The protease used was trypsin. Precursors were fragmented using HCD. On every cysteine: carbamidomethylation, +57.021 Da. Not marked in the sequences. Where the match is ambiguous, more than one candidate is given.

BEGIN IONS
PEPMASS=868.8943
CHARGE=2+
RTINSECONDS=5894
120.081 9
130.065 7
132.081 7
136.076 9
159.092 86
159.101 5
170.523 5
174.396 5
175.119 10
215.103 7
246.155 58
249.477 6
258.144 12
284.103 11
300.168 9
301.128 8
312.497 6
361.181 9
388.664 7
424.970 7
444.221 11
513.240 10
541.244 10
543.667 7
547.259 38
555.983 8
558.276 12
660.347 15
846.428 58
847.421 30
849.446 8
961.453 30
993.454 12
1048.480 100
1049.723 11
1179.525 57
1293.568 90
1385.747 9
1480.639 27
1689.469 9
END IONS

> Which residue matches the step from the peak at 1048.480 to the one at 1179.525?
The gap equals 131.045 and corresponds to methionine (M), which has a residue mass of 131.040.

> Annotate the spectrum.
ion	m/z
y1 +R	175.12
y2 +A	246.16
y3 +D	361.18
y4 +W	547.26
y5 +I	660.35
y6 +W	846.43
y7 +D	961.45
y8 +S	1048.48
y9 +M	1179.53
y10 +N	1293.57
b3 +SGL	258.14
b4 +W	444.22
b5-17	541.24
int LW	300.17
int WN	301.13
immonium W	159.09

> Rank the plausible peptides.
SGLWNMSDWIWDAR
How sure: secure, 99%

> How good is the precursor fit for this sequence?
From the calculated m/z, 868.8961, an error of -2.1 ppm follows.